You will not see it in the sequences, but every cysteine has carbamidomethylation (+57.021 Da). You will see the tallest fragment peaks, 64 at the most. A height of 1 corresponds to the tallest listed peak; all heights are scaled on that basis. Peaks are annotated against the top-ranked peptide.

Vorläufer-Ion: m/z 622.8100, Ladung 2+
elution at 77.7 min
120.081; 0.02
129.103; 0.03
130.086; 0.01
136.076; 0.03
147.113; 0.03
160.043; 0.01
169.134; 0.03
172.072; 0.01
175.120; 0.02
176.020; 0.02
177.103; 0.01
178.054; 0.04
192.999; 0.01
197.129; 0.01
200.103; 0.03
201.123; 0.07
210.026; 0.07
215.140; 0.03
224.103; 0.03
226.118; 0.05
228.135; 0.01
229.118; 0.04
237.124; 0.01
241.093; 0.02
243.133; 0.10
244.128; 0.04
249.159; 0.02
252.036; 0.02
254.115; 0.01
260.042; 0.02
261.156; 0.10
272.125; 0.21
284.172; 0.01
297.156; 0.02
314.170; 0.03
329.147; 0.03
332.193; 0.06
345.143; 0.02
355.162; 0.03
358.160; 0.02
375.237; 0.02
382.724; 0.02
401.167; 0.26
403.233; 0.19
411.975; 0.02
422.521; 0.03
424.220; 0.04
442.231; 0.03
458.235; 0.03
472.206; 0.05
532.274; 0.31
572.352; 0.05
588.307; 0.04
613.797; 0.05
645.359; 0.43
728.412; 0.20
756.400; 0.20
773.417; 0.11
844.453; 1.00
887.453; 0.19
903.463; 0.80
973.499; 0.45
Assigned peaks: 129.103: y1-H2O+ | 130.086: y1-NH3+ | 147.113: y1+ | 200.103: int. AQ | 215.140: int. LE-CO | 243.133: int. LE | 244.128: a2+ | 254.115: b2-H2O+ | 261.156: y2+ | 272.125: b2+ | 314.170: int. LEA | 329.147: int. EAQ | 332.193: y3+ | 401.167: b3+ | 403.233: y4+ | 442.231: int. LEAQ | 472.206: b4+ | 532.274: y5+ | 645.359: y6+ | 773.417: y7+ | 844.453: y8+ | 973.499: y9+
Best candidate: [Carbamyl]-DLEAQIEAANK (favoured)

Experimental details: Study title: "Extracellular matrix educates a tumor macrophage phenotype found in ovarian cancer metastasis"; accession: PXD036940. Sample organism: Homo sapiens. Sample conditions: clinical group: ovarian cancer metastasis; extract: ECM enrichment, urea solubilization, trypsin digest. enzyme=trypsin. Mass spectrometer used: Q Exactive.